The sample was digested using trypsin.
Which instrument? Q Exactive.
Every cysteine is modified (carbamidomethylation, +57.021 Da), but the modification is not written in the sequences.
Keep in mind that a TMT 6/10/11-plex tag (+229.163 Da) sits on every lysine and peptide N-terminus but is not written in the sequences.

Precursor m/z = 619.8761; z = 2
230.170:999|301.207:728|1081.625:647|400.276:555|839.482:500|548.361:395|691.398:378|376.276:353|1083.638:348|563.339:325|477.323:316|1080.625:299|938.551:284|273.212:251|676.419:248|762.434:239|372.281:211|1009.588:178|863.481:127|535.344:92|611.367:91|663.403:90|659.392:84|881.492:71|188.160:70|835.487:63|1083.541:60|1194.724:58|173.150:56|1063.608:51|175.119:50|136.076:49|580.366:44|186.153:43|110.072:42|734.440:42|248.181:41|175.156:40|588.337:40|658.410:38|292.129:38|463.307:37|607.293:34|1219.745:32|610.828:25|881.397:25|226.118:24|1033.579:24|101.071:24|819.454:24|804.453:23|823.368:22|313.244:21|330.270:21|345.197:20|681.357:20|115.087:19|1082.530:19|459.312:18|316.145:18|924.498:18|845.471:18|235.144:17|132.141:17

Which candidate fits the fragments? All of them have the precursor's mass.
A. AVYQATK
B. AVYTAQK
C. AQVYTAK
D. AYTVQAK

It's A: AVYQATK. The b and y ions that match come to 12 for A, 8 for B, 6 for C and 4 for D.

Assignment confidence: 0.90
Peaks accounted for: 101.07 imm(Q), 136.08 imm(Y), 230.17 whole tag, 273.21 a1, 292.13 internal YQ, 301.21 b1, 372.28 a2, 376.28 y1, 400.28 b2, 459.31 y2-H2O, 477.32 y2, 535.34 a3, 548.36 y3, 563.34 b3, 611.37 prec-NH3++, 658.41 y4-H2O, 659.39 y4-NH3, 663.40 a4, 676.42 y4, 691.40 b4, 734.44 a5, 762.43 b5, 835.49 a6, 839.48 y5, 845.47 b6-H2O, 863.48 b6, 938.55 y6